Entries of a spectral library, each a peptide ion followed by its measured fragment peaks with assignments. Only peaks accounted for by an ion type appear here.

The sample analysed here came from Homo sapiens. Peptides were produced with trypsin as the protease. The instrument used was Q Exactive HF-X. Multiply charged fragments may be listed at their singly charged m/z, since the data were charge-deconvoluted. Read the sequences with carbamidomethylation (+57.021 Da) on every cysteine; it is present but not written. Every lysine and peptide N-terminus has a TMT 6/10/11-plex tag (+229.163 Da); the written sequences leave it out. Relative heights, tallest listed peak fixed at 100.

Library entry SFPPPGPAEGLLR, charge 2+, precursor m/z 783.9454
mz[102.055]=12 <imm. E>
mz[120.081]=18 <imm. F>
mz[175.120]=30 <y1>
mz[230.171]=100 <tag ion>
mz[289.208]=13 <a1>
mz[317.203]=47 <b1>
mz[436.277]=25 <a2>
mz[458.310]=13 <y4>
mz[464.272]=32 <b2>
mz[561.327]=7 <b3>
mz[812.458]=10 <b6>
mz[1006.572]=29 <y10>
mz[1103.625]=32 <y11>
mz[1566.895]=17 <parent>
Confidence in the match: 99%